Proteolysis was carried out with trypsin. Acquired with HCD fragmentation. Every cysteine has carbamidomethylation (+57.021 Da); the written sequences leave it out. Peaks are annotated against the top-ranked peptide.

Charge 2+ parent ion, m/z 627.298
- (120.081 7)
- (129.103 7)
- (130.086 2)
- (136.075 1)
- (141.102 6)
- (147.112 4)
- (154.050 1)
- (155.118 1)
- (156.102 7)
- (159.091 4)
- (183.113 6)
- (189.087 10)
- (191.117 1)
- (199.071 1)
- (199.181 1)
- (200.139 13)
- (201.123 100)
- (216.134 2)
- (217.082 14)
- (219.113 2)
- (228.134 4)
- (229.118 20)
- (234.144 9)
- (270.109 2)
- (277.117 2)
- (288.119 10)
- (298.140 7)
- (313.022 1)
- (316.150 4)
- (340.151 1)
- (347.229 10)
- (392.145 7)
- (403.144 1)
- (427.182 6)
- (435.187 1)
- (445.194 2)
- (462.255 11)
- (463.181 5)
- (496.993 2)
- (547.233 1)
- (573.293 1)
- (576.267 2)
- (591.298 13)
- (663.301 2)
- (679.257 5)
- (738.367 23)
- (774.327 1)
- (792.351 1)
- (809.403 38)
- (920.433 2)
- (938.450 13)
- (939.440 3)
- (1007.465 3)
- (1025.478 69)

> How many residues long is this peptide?
It has 11 residues.

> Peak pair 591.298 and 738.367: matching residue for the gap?
Measured gap 147.069 versus residue mass 147.068: a match to phenylalanine (F).

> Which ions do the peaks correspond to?
y(1) (147.112); y(2) (234.144); y(3) (347.229); y(4) (462.255); y(5) (591.298); y(6) (738.367); y(7) (809.403); y(8) (938.450); y(9) (1025.478); b(2) (229.118); b(3) (316.150); b(4) (445.194); b(6) (663.301); y(1)-H2O (129.103); y(1)-NH3 (130.086); y(2)-H2O (216.134); y(5)-H2O (573.293); y(8)-H2O (920.433); y(9)-H2O (1007.465); b(3)-H2O (298.140); b(4)-H2O (427.182); b(7)-H2O (774.327); a(2) (201.123); internal SE-CO (189.087); internal AF-CO (191.117); internal SE-H2O (199.071); internal SE (217.082); internal AF (219.113); internal SEA-H2O (270.109); internal FE (277.117); internal SEA (288.119); internal FED (392.145); internal SEAF (435.187); internal AFED (463.181); immonium F (120.081)

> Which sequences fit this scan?
N(+0.98)ISEAFEDLSK
Match confidence: confident

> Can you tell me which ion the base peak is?
m/z 201.123 is assigned as a(2), that is, the first 2 residues (NI), charge 1+, minus CO.

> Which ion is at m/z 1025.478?
The signal at m/z 1025.478 corresponds to y(9), namely the last 9 residues (SEAFEDLSK), charge 1+.

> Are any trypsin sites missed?
Count: 0.